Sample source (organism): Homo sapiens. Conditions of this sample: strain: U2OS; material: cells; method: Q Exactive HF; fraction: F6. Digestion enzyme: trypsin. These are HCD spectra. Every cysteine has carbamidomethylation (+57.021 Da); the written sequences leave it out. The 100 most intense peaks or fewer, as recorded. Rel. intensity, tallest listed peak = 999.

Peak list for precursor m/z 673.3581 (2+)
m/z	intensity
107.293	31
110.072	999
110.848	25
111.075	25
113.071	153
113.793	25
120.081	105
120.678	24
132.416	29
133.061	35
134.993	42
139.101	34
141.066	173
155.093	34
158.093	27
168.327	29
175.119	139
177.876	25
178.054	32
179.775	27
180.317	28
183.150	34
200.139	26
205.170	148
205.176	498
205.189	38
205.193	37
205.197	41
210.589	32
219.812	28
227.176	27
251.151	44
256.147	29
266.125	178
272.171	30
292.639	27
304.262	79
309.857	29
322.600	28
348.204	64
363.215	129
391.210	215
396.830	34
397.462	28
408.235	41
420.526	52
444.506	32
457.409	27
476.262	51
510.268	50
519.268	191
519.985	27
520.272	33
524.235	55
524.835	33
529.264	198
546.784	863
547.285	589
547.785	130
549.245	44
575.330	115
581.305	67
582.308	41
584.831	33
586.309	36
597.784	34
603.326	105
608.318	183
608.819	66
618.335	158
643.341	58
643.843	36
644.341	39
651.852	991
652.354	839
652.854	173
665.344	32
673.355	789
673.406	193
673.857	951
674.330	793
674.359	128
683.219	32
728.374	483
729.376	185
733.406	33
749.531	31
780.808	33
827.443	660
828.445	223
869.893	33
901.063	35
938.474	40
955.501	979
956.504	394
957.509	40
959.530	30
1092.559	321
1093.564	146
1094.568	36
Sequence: [Carbamyl]-PLHQVFASFTR
Reliability: almost certain
Modified residues: carbamylation on the N-terminus
Elemental formula: C62H92N18O16
Backbone bonds with an ion: 8 of 10
Source protein: Centromere protein O (CENPO, Q9BU64)
Protein positions: 279-289
Protein's organism: Homo sapiens
Precursor neutral mass: 1344.702 Da
Order taken from the database: S8-T10
Annotated peaks: imm(H) 110.072 | imm(H) M+1 111.075 | a1 113.071 | imm(F) 120.081 | b1 141.066 | y1-NH3 158.093 | y1 175.119 | int LH 251.151 | int HQ 266.125 | a3 363.215 | b3 391.210 | y4 510.268 | b4 519.268 | b4 M+1 520.272 | y9++ 546.784 | y9++ M+1 547.285 | y9++ M+2 547.785 | y5 581.305 | y5 M+1 582.308 | y10++ 603.326 | b5 618.335 | p++ 673.355 | p++ M+1 673.857 | p++ M+2 674.359 | y6 728.374 | y6 M+1 729.376 | y7 827.443 | y7 M+1 828.445 | y8-NH3 938.474 | y8 955.501 | y8 M+1 956.504 | y8 M+2 957.509 | y9 1092.559 | y9 M+1 1093.564 | y9 M+2 1094.568